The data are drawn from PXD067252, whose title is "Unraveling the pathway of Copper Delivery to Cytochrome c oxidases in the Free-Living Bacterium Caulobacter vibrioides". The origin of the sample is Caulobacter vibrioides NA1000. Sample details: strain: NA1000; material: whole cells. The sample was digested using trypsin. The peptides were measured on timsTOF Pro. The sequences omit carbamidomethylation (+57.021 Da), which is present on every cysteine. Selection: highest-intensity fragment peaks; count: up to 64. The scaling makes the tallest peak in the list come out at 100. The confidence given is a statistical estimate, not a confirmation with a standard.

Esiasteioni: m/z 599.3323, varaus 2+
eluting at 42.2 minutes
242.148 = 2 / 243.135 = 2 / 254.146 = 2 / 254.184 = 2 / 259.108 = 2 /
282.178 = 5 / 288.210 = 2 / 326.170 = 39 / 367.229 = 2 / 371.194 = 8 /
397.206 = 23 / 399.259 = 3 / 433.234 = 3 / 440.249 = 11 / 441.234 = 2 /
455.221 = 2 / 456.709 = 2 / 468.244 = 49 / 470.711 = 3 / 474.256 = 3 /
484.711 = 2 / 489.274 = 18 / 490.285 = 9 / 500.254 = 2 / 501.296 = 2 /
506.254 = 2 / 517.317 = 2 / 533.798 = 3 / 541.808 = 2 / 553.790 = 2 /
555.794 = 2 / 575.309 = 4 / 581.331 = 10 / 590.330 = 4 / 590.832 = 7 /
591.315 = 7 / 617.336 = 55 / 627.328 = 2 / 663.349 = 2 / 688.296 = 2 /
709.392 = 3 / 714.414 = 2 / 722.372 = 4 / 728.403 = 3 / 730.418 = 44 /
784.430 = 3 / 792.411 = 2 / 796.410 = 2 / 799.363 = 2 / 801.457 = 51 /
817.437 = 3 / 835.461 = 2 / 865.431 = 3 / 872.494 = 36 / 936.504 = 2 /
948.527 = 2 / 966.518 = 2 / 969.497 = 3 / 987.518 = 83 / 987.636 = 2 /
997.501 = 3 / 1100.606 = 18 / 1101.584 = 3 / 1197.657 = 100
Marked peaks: 489.27 [y4+] | 617.34 [y5+ +Q] | 730.42 [y6+ +I] | 801.46 [y7+ +A] | 872.49 [y8+ +A] | 987.52 [y9+ +D] | 1100.61 [y10+ +I] | 326.17 [b3+ +PID] | 397.21 [b4+ +A] | 468.24 [b5+ +A] | 581.33 [b6+ +I] | 709.39 [b7+ +Q] | 796.41 [b8+ +S] | 784.43 [y7-NH3+] | 969.50 [y9-H2O+] | 541.81 [y10-H2O++] | 440.25 [a5+] | 590.33 [parent-H2O++] | 1197.66 [parent+] | 242.15 [internal IQ] | 371.19 [internal IDAA]
Possible identities:
1. PIDAAIQSNLR, 99%
Error: -1.1 ppm; Matched intensity: 83%; Species: Caulobacter vibrioides; Specificity: one end was not made by the enzyme; Stretches of unproven order: N9-R11